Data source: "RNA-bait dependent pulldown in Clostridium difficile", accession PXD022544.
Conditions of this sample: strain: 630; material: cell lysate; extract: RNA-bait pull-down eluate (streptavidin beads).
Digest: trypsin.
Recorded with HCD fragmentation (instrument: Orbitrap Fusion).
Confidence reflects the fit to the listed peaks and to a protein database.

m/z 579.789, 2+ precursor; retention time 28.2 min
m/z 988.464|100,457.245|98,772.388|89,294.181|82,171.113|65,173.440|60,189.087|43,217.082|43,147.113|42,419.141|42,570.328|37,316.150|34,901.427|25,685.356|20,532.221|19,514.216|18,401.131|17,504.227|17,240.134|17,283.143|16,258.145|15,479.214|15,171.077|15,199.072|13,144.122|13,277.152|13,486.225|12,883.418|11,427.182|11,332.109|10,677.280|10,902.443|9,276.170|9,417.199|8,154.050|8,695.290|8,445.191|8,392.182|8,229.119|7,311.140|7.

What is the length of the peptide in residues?
Length: 10 residues.

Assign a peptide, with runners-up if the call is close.
- GLSESDIYFK (almost certain, 99%)

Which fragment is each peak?
147.113 y1
171.113 b2
189.087 int SE-CO
199.072 int SE-H2O
217.082 int SE
229.119 int DI
240.134 b3-H2O
258.145 b3
276.170 y2-H2O
277.152 y2-NH3
283.143 int YF-CO
294.181 y2
311.140 int YF
316.150 int SDI
332.109 int ESD
392.182 int DIY
417.199 int LSES
419.141 int SESD
445.191 int ESDI
457.245 y3
479.214 int SDIY
486.225 y8-NH3^2+
570.328 y4
685.356 y5
772.388 y6
883.418 y7-H2O
901.427 y7
988.464 y8

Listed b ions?
b2 and b3.

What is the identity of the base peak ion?
The peak at m/z 988.464 is y8: the last 8 residues (SESDIYFK), charge 1+.

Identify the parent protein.
Glycine--tRNA ligase beta subunit (glyS, Q182B8), residues 98 to 107.